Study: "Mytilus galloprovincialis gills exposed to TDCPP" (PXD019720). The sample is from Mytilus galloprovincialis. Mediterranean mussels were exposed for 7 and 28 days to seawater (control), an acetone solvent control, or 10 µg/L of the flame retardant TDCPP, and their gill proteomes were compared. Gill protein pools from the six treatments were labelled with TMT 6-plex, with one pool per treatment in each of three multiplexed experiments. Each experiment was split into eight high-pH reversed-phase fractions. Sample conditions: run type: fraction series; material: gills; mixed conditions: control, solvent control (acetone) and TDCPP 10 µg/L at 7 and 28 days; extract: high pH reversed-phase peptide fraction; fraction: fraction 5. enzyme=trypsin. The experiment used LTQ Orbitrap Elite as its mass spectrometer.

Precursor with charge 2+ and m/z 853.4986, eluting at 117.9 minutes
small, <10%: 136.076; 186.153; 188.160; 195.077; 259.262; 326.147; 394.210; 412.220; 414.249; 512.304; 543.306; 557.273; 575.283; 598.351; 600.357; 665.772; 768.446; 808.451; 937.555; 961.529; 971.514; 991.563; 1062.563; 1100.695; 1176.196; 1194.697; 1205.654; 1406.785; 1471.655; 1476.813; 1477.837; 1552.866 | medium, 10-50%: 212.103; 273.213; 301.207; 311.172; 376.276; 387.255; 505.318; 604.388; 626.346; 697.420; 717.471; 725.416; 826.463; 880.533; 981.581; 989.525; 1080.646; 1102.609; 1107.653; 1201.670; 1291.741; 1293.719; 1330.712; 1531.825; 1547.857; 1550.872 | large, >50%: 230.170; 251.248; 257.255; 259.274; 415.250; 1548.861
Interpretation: (tmt)-ANPNVTYIVEK(tmt), probability 0.99
Modified residues: a TMT 6/10/11-plex tag on the N-terminus and a TMT 6/10/11-plex tag on K11 | Chemical formula: C72[13C]8H130N16[15N]2O22 | Calculated mass: 1704.9816 Da | Explained intensity: 58% | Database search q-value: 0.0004 | Species: Mytilus galloprovincialis | Order taken from the database: none
Peak identities: y1 (376.28), y2 (505.32), y3 (604.39), y4 (717.47), y5 (880.53), y6 (981.58), y7 (1080.65), y8 (1194.70), y9 (1291.74), b1 (301.21), b2 (415.25), b3 (512.30), b4 (626.35), b5 (725.42), b6 (826.46), b7 (989.53), b8 (1102.61), b9 (1201.67), b10 (1330.71), b6-H2O (808.45), b7-H2O (971.51), a1 (273.21), a2 (387.26), a4 (598.35), a5 (697.42), a7 (961.53), internal NP (212.10), internal PNV (311.17), internal NPN (326.15), internal PNVT (412.22), internal PNVTY (575.28), immonium Y (136.08), cleaved tag (230.17)